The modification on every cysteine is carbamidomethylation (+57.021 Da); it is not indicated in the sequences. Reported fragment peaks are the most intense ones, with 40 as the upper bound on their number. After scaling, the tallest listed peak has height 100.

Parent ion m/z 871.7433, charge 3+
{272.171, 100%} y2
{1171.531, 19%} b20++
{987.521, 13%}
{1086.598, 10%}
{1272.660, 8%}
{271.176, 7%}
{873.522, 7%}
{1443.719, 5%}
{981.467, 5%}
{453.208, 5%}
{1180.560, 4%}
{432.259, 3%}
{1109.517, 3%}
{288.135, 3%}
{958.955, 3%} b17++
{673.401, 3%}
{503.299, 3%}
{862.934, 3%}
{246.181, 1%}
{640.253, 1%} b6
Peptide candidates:
1) GMENAHIVRPGYAIEYDYFDPR	0.60
2) something unlisted	0.40
Neutral mass: 2612.208 Da
Another precursor seems to contribute: AGGLGNGEVNAEGLAWVK [z=2] - y2 246.181, y3 432.259, y4 503.299, y6 673.401, y9 987.521, y10 1086.598, y12 1272.660, y14 1443.719

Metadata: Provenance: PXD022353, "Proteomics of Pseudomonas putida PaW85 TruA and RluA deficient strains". organism=Pseudomonas putida KT2440. Sample details: strain: PaW85 (KT2440 isogenic); material: whole cells; genotype: wild type; medium: M9 glucose + casamino acids; time: mid-log phase. The digestion used trypsin. Mass spectrometer: LTQ Orbitrap XL.